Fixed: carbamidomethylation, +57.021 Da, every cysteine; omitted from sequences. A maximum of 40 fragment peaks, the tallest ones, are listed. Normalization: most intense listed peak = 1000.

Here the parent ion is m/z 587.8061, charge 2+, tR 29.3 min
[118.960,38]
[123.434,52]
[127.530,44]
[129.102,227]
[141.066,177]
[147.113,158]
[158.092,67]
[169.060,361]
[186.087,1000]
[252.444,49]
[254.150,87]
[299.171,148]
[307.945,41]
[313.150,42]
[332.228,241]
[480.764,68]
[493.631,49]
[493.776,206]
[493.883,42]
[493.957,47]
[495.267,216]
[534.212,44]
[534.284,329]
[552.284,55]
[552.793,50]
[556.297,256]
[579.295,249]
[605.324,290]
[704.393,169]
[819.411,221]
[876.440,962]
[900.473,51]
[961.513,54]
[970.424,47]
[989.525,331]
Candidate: ANLGDVASDGKK
Probability correct: 99%
Mods: none | Precursor mass error: -1.1 ppm | Backbone bonds with an ion: 9 of 11 | Protein match: Matrin-3 (MATR3, P43243) | Taxon: Homo sapiens | Measured neutral mass: 1173.598 Da
Interpreted peaks: y1-H2O at 129.102, y1 at 147.113, a2 at 158.092, b2-NH3 at 169.060, b2 at 186.087, b3 at 299.171, y3 at 332.228, y10++ at 495.267, y5 at 534.284, y11++ at 552.284, prec-NH3++ at 579.295, y6 at 605.324, y7 at 704.393, y8 at 819.411, y9 at 876.440, y10 at 989.525

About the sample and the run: The sample analysed here came from Homo sapiens. Recorded for this sample: clinical group: acute myeloid leukemia; method: Q Exactive LC-MS/MS. Dissociation method: HCD.